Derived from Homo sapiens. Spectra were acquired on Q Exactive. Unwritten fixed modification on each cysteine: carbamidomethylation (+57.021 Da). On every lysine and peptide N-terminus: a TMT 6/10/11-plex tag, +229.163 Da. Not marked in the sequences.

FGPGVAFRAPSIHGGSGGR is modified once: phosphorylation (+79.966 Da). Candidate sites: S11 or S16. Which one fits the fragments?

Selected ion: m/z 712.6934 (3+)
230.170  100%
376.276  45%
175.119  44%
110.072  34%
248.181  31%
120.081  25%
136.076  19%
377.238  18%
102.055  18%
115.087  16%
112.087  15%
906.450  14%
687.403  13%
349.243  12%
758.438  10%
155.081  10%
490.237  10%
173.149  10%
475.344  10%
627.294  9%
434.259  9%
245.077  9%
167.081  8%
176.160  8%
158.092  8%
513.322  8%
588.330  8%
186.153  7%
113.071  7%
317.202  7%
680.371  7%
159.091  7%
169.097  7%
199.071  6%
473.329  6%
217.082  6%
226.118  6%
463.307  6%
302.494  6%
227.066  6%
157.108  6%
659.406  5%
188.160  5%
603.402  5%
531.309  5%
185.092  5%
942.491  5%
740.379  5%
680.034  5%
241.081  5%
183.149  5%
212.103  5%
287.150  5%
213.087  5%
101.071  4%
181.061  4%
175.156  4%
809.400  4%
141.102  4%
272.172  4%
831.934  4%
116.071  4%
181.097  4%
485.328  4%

FGPGVAFRAPS[Phospho]IHGGSGGR, modified at S11. The ion evidence from y6 at 490.237, y7 at 627.294 and y8 at 740.379 matches a modified S11 and not a modification on S16.

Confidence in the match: 99%
Assigned peaks:
175.119,y1 +R
490.237,y6
627.294,y7 +H
740.379,y8 +I
377.238,b1 +F
434.259,b2 +G
531.309,b3 +P
588.330,b4 +G
687.403,b5 +V
758.438,b6 +A
157.108,y1-H2O
158.092,y1-NH3
809.400,y9-H3PO4
906.450,y10-H3PO4
349.243,a1
659.406,a5
680.034,parent-H3PO4^3+
212.103,internal GPG
110.072,immonium H
112.087,immonium R-NH3
120.081,immonium F
230.170,cleaved tag
680.371,parent-H3PO4^3+ M+1